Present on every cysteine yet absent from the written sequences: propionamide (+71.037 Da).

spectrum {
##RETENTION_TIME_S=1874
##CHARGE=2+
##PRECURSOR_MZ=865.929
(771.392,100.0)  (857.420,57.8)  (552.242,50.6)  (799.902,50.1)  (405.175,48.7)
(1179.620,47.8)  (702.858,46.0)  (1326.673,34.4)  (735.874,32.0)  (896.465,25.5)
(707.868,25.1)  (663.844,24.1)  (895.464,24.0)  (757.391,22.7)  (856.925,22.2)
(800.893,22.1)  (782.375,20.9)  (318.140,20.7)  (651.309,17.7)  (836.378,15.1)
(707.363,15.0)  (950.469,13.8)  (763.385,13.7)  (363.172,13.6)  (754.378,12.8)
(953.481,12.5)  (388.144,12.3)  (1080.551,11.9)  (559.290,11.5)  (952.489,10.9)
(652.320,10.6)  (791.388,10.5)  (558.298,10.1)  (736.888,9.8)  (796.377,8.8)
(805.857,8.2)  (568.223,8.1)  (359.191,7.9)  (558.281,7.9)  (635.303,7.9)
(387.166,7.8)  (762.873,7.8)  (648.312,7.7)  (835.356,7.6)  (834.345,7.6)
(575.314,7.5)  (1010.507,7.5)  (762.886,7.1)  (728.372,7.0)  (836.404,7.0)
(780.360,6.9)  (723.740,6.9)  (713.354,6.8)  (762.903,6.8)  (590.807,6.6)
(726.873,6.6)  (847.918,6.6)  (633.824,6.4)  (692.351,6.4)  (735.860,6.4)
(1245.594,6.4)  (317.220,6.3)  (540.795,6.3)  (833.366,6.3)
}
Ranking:
1. TKEQASHLGGAVFSGAGN 99%
Modified residues: none
Elemental formula: C73H115N23O26
Calculated mass: 1729.8384 Da
Share of listed intensity explained: 66%
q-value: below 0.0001
Source protein: Beta-synuclein (SNCB, Q16143)
Protein positions: 59-76
Species: Homo sapiens
Specificity: one end was not made by the enzyme
Order not shown by the fragments: T1-E3, Q4-A5, S6-H7, G10-A11
Fragment ions:
mz,ion
771.392,b16++
857.420,precursor-NH3++
552.242,y6+
799.902,b17++
405.175,y5+
1179.620,b12+
1326.673,b13+
735.874,b15++
896.465,b8+ M+1
707.868,b14++ M+1
663.844,b13++
895.464,b8+
856.925,precursor-H2O++
782.375,b7+
318.140,y4+
651.309,y7+
836.378,y10+
707.363,b14++
388.144,y5-NH3+
1080.551,b11+
952.489,b9+
791.388,b17-NH3++
359.191,b3+
558.281,b5+
387.166,y5-H2O+
762.873,b16-NH3++
726.873,b15-H2O++

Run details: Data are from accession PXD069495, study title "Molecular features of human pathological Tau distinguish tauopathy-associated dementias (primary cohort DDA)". Organism: Homo sapiens. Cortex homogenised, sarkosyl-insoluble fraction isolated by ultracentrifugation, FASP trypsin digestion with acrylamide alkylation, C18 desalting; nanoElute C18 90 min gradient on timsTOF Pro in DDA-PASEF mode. Sample details: material: cerebral cortex; clinical group: chronic traumatic encephalopathy; extract: sarkosyl-insoluble fraction. Digestion protease: trypsin. Instrument: timsTOF Pro.